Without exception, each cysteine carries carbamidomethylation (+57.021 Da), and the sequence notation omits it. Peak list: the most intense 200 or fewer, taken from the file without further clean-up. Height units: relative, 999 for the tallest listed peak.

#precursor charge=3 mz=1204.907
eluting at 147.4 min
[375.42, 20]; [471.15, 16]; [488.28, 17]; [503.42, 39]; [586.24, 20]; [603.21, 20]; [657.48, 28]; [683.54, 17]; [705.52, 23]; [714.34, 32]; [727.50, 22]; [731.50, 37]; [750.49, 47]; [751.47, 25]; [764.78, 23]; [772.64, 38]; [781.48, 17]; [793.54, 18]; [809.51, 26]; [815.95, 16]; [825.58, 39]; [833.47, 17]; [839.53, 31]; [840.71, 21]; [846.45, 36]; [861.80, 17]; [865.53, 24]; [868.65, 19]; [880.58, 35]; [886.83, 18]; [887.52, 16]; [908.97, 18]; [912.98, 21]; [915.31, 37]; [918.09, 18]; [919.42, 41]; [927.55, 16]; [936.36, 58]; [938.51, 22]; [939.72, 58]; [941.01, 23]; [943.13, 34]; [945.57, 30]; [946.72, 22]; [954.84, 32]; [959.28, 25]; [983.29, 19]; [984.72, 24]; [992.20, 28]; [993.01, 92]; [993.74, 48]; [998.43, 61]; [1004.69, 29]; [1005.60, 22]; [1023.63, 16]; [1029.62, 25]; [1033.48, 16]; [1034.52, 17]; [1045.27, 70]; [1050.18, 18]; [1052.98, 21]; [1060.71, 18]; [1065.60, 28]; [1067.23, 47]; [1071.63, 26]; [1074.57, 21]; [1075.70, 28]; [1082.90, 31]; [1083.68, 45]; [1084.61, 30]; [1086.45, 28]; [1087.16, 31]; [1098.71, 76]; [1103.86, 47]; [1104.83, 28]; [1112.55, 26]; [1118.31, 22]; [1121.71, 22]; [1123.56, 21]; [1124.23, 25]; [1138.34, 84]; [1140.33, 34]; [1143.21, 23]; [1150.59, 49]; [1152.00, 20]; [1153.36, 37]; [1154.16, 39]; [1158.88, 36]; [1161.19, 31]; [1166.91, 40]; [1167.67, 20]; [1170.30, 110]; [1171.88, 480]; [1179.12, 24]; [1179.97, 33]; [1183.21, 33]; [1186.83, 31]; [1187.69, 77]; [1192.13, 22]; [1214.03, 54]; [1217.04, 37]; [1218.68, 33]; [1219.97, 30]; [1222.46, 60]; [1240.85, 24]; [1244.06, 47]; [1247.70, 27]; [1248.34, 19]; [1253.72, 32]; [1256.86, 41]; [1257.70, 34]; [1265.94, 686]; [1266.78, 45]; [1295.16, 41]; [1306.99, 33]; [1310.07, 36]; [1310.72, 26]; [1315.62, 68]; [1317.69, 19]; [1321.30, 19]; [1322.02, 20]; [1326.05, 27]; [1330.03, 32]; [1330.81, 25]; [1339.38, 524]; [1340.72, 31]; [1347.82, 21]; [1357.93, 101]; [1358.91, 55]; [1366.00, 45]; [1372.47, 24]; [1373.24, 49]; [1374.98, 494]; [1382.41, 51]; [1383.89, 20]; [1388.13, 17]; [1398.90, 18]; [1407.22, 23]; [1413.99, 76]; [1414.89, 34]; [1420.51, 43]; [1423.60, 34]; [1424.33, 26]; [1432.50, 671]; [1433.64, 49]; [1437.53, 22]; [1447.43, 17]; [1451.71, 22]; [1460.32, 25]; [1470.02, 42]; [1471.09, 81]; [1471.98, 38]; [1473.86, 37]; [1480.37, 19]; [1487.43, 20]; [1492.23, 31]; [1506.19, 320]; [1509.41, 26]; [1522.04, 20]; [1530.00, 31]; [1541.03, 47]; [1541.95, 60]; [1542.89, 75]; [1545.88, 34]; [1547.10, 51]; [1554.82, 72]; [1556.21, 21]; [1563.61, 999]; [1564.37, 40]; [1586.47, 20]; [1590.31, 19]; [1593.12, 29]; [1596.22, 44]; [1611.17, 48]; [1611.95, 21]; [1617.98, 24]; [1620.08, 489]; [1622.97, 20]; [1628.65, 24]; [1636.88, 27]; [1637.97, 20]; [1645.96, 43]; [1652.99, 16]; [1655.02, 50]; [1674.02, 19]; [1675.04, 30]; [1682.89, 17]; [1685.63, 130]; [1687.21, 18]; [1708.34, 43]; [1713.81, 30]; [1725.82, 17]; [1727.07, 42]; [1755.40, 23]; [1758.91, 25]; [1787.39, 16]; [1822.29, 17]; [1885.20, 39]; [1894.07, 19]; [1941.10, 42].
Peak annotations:
- y4, 503.42
- y6 +LD, 731.50
- y7 +D, 846.45
- y8 +V, 945.57
- y15, 1758.91
- y17++ +LL, 993.01
- y20++ +PFI, 1171.88
- y23++ +FST, 1339.38
- y24++ +A, 1374.98
- y25++ +D, 1432.50
- y26++ +F, 1506.19
- y27++ +D, 1563.61
- y28++ +I, 1620.08
- y29++ +M, 1685.63
- b5, 603.21
- b10, 1170.30
- b14, 1628.65
- y22++ or b22++, 1265.94
- y8 isotope, 946.72
Peptide: NEMIDFDAFSTPFILLNGNPMYHVDLDEINK - confident
Mods: none
Chemical formula: C163H242N38O51S2
Monoisotopic mass: 3611.6953 Da
Cleavages seen: 15 of 30
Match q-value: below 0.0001
Protein match: Redoxin faimily protein NrdH (nrdH, A0A0H3KC34)
Protein's organism: Staphylococcus aureus
Residues the ladder does not order: N1-E2, F9-S10, P12-I14, N17-H23, L26-D27, E28-K31

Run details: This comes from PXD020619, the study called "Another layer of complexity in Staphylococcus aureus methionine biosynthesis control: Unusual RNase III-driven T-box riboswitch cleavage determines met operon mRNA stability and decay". Sample organism: Staphylococcus aureus subsp. aureus str. Newman. enzyme=trypsin. The technique used to fragment the peptides was CID. MS2 resolution: low (0.5 m/z tolerance).